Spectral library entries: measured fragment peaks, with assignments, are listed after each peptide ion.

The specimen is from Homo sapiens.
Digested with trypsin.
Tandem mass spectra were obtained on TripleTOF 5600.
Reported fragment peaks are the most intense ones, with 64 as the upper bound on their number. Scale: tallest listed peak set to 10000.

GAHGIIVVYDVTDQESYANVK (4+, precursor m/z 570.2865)
86.09 <1914> <immonium L/I>, 102.06 <1058> <immonium E>
136.07 <2979> <immonium Y>, 143.12 <4670>
147.11 <1044> <y1>, 187.11 <1412>
197.16 <1566>, 215.14 <1273>
242.18 <8574>, 243.13 <1844>
270.18 <2769>, 279.09 <1197>
279.10 <1851>, 284.19 <1412> <int GII>
300.17 <1261>, 323.14 <1412> <b4>
342.20 <1406>, 360.22 <1208> <y3>
378.17 <1058>, 431.26 <1350> <y4>
436.23 <3042> <b5>, 449.74 <1439>
464.24 <1001>, 535.30 <1294>
549.31 <5532> <b6>, 549.33 <1197>
566.75 <1198>, 577.31 <1051>
594.33 <3186> <y5>, 598.83 <2463>
634.36 <1005>, 648.33 <3479>
648.39 <6182> <b7>, 651.35 <1197>
654.34 <1171>, 663.34 <1412> <y6-H2O>
663.37 <1754>, 675.28 <1322>
678.36 <1406>, 681.33 <1134>
681.36 <4036> <y6>, 681.38 <1127>
719.86 <4321>, 719.89 <10000>
720.37 <1530>, 747.42 <1815>
747.47 <2306> <b8>, 761.43 <3542>
769.43 <2039>, 775.38 <1012>
780.38 <1348>, 791.44 <1406>
810.39 <1420> <y7>, 810.42 <2617>
848.48 <1322>, 898.48 <4802>
921.44 <1588> <y8-NH3>, 938.45 <1044> <y8>
972.45 <1626>, 1026.55 <1837>
1097.58 <1064>, 1154.54 <1158> <y10>
1196.64 <1621>, 1325.71 <1120>
Match confidence: 99%

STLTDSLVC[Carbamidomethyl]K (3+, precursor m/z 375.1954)
86.10 <1614> <immonium L/I>, 117.11 <174>
143.09 <192>, 147.12 <277> <y1>
161.10 <316> <a2>, 173.13 <181>
187.15 <367>, 189.09 <618> <b2>
197.13 <168>, 203.62 <328> <y3 2+>
215.14 <372>, 232.12 <200> <int VC[Carbamidomethyl]-CO>
260.11 <1083> <int VC[Carbamidomethyl]>, 260.16 <244> <y4 2+>
284.17 <851> <b3-H2O>, 289.13 <233> <y2-H2O>
290.13 <219>, 293.65 <411>
302.17 <400> <b3>, 302.65 <243>
303.67 <186> <y5 2+>, 304.12 <278> <int TDS>
307.15 <2815> <y2>, 312.16 <181> <int LTD-H2O>
327.68 <193>, 330.17 <193> <int LTD>
336.20 <175>, 336.69 <446>
369.20 <181> <precursor-H2O 3+>, 371.20 <252>
385.21 <528> <b4-H2O>, 403.22 <521> <b4>
406.22 <10000> <y3>, 417.19 <222>
417.21 <228>, 424.22 <257>
449.29 <338>, 459.24 <322> <y8-H2O 2+>
468.25 <200> <y8 2+>, 482.22 <282>
484.27 <231>, 500.24 <619> <b5-H2O>
518.25 <536> <b5>, 519.30 <1633> <y4>
519.32 <200>, 524.24 <159>
551.26 <167>, 569.24 <419>
569.26 <851>, 571.29 <214>
587.24 <540>, 587.27 <1520> <b6-H2O>
605.25 <233>, 605.28 <1652> <b6>
606.30 <168>, 606.32 <490> <y5>
606.34 <251>, 682.34 <193>
721.35 <335> <y6>, 721.38 <289>
804.38 <192> <y7-H2O>, 804.41 <161>
822.40 <380> <y7>, 822.43 <192>
Match confidence: 99%

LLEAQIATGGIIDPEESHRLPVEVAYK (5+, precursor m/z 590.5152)
86.10 <3735> <immonium L/I>, 136.08 <448> <immonium Y>
199.18 <2534> <a2>, 216.10 <1370> <int TGG>
227.10 <497> <int PE>, 227.18 <1661> <b2>
228.14 <922> <int GGI>, 301.18 <1565>
301.20 <792>, 310.18 <1292> <y2>
311.13 <662>, 329.13 <502>
329.15 <895> <int EAQ>, 329.18 <818>
356.22 <575> <b3>, 381.22 <901> <y3>
425.22 <468>, 442.23 <726> <int LEAQ>
444.28 <608>, 480.28 <841> <y4>
496.27 <560> <int PVEVA>, 527.32 <526> <a5>
537.31 <546> <b5-H2O>, 551.96 <2347> <y14 3+>
552.31 <583>, 555.31 <3608> <b5>
587.79 <759>, 610.34 <476>
628.00 <884> <y16 3+>, 637.32 <721>
637.83 <659>, 649.87 <632> <y11 2+>
668.37 <792>, 668.40 <1978> <b6>
672.84 <743>, 692.34 <730>
714.39 <1194> <y12 2+>, 730.36 <838>
737.39 <552> <y20 3+>, 739.43 <530> <b7>
751.38 <464>, 754.37 <523>
778.90 <759> <y13 2+>, 805.42 <765>
805.46 <523> <y7>, 819.43 <549>
823.42 <869>, 827.43 <10000> <y14 2+>
827.91 <1610>, 849.43 <445>
875.93 <448> <y15-H2O 2+>, 884.91 <557>
884.93 <1501>, 884.96 <2032> <y15 2+>
885.44 <2644>, 894.51 <443>
918.51 <520>, 941.49 <2512> <y16 2+>
942.47 <580>, 964.43 <468>
1026.54 <461> <y18 2+>, 1174.57 <704>
1174.60 <553>
Match confidence: 99%